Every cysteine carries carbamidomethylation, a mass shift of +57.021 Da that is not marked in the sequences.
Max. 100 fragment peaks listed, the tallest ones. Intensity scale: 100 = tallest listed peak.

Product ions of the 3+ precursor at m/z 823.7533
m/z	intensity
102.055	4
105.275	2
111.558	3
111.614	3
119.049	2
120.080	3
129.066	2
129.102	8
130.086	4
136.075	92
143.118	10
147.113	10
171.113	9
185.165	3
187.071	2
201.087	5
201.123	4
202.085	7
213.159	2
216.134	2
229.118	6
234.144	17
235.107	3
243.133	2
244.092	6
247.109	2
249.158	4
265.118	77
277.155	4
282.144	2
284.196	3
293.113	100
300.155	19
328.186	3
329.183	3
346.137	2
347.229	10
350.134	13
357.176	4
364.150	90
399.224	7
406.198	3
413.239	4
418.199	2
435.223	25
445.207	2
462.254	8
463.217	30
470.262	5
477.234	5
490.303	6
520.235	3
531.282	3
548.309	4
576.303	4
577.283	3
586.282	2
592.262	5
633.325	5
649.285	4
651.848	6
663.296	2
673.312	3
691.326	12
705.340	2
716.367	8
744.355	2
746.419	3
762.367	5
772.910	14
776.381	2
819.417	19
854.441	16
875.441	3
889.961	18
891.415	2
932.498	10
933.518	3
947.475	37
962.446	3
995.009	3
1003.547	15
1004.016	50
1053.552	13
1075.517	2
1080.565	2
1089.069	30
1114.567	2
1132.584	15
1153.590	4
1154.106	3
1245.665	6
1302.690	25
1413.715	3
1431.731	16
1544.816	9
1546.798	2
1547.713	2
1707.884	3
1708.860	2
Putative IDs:
* YEAVIDAYLEGLEAIKNDDLSK 99%
Mods: none | Monoisotopic mass: 2468.2323 Da | Precursor error: +2.4 ppm | Matched intensity: 90% | Bonds covered: 21 of 21 | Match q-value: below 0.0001 | Order not fixed by the main ion series: none
Assignments: 102.055 -> imm(E) | 129.102 -> y1-18 | 130.086 -> y1-17 | 136.075 -> imm(Y) | 143.118 -> int AV-28 | 147.113 -> y1 | 171.113 -> int AV | 185.165 -> int VI-28 | 187.071 -> int DA | 201.087 -> int EA | 201.123 -> int LS | 213.159 -> int VI | 216.134 -> y2-18 | 229.118 -> int ID | 234.144 -> y2 | 235.107 -> int AY | 243.133 -> int LE | 249.158 -> int YL-28 | 265.118 -> a2 | 277.155 -> int YL | 282.144 -> int EAV-18 | 284.196 -> int AVI | 293.113 -> b2 | 300.155 -> int EAV | 328.186 -> int VID | 346.137 -> b3-18 | 347.229 -> y3 | 350.134 -> int DAY | 364.150 -> b3 | 399.224 -> int AVID | 406.198 -> int YLE | 413.239 -> int EAVI | 435.223 -> a4 | 445.207 -> b4-18 | 462.254 -> y4 | 463.217 -> b4 | 477.234 -> int AYLE | 548.309 -> a5 | 576.303 -> b5 | 577.283 -> y5 | 651.848 -> y12^2 | 673.312 -> b6-18 | 691.326 -> b6 | 716.367 -> y13^2 | 744.355 -> b7-18 | 762.367 -> b7 | 772.910 -> y14^2 | 819.417 -> y7 | 854.441 -> y15^2 | 889.961 -> b16^2 | 932.498 -> y8 | 947.475 -> y17^2 | 995.009 -> y18-18^2 | 1003.547 -> y9 | 1004.016 -> y18^2 | 1053.552 -> y19^2 | 1080.565 -> y20-17^2 | 1089.069 -> y20^2 | 1114.567 -> y10-18 | 1132.584 -> y10 | 1153.590 -> y21^2 | 1245.665 -> y11 | 1302.690 -> y12 | 1413.715 -> y13-18 | 1431.731 -> y13 | 1544.816 -> y14 | 1707.884 -> y15

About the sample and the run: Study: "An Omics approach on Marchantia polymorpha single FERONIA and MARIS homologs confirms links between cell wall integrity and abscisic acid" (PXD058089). Source species: Marchantia polymorpha. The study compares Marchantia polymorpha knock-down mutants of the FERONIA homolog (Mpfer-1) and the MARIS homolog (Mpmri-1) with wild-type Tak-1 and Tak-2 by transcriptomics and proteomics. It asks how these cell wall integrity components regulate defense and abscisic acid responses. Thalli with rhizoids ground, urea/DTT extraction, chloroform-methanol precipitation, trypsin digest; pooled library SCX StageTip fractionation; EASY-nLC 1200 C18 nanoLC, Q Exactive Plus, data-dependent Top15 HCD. Conditions of this sample: run type: fraction series; material: thallus with rhizoids; pooled conditions: Tak-1, Tak-2, Mpfer-1, Mpmri-1; extract: strong cation exchange fractionation; fraction: SCX fraction 8. Enzymatic digestion was performed using trypsin. Note that the data were acquired on Q Exactive Plus with HCD fragmentation.